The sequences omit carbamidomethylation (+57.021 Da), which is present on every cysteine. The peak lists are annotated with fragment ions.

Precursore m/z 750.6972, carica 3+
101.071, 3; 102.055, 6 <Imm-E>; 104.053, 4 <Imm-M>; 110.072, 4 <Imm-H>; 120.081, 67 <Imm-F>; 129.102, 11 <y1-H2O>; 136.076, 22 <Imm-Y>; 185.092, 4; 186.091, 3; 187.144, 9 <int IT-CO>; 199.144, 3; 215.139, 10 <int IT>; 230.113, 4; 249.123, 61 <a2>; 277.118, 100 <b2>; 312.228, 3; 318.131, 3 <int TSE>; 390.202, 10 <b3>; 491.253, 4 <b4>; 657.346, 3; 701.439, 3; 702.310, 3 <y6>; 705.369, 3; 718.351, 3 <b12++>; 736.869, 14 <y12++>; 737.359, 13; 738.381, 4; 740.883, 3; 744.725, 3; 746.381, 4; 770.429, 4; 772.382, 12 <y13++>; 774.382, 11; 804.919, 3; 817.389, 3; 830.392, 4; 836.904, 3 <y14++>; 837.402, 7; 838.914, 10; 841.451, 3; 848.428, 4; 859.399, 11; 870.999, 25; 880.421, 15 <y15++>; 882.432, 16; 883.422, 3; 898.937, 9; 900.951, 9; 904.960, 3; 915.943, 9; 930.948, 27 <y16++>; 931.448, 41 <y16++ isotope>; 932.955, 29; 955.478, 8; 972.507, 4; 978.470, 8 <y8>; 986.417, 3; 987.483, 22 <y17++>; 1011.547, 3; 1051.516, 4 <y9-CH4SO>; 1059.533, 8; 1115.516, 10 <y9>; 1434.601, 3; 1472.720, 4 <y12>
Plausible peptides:
1. FEITSEAPFLHYLSM[Oxidation]FSSK | 99%
Calculated mass: 2249.0715 Da; Share of listed intensity explained: 66%; Cleavages seen: 10 of 18; Observed mass: 2249.070 Da; Order taken from the database: F1-E2, P8-L10, S14-K19

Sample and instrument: Sample source (organism): Homo sapiens. The sample: strain: Jurkat; extract: K-GG peptide immunoprecipitation; method: SILAC triple labelling (light/medium/heavy), basic reversed-phase fractionation; fraction: basic reversed-phase fraction 4. These are HCD spectra.